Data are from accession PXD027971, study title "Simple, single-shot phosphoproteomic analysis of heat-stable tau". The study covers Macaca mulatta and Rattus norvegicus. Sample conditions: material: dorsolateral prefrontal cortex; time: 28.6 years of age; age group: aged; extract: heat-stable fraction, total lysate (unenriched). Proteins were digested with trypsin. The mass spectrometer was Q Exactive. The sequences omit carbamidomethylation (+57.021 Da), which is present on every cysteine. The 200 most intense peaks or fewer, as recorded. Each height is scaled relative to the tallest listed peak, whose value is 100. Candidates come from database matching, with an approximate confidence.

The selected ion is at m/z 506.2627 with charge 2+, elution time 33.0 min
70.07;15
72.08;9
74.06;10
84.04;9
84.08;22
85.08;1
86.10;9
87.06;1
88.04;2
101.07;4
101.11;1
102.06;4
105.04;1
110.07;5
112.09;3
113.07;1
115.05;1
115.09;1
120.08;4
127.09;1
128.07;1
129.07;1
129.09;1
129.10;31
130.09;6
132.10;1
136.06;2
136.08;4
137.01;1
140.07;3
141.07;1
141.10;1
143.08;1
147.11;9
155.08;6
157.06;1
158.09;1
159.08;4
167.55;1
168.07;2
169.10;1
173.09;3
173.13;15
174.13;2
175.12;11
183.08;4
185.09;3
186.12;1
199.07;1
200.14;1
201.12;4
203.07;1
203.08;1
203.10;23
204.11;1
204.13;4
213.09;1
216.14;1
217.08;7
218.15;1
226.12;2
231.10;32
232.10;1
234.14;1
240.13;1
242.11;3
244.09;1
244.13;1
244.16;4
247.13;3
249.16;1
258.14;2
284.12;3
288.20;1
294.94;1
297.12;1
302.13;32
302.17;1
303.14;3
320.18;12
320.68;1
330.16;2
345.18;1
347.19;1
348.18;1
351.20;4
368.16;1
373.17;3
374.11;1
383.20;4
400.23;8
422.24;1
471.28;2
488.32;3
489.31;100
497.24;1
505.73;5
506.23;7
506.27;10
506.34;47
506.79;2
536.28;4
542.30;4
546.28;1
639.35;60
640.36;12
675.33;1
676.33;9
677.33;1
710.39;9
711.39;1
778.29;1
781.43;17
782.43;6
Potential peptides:
1) TEAAPAAPQR (99%)
Molecular formula: C42H70N14O15; Monoisotopic mass: 1010.5145 Da; Precursor error: -3.6 ppm; Share of listed intensity explained: 42%; Bond coverage: 6 of 9; Precursor neutral mass: 1010.511 Da; Order not fixed by the main ion series: T1-E2, P8-Q9
Labelled peaks: 639.35 y6; 231.10 b2; 302.13 b3; 203.10 a2; 781.43 y8; 70.07 imm(P); 320.18 y6++; 640.36 y6 13C; 175.12 y1; 74.06 a1; 84.04 imm(E-H2O); 710.39 y7; 400.23 y3; 782.43 y8 13C; 102.06 imm(E); 101.07 imm(Q); 383.20 y3-NH3; 542.30 y5; 284.12 b3-H2O; 112.09 imm(R-NH3); 373.17 b4; 303.14 b3 13C; 226.12 internal PQ; 240.13 internal AAP; 158.09 y1-NH3; 711.39 y7 13C; 204.11 a2 13C; 320.68 y6++ 13C; 115.09 internal AA-CO; 143.08 internal AA; 169.10 internal AP; 141.10 internal AP-CO; 232.10 b2 13C; 213.09 b2-H2O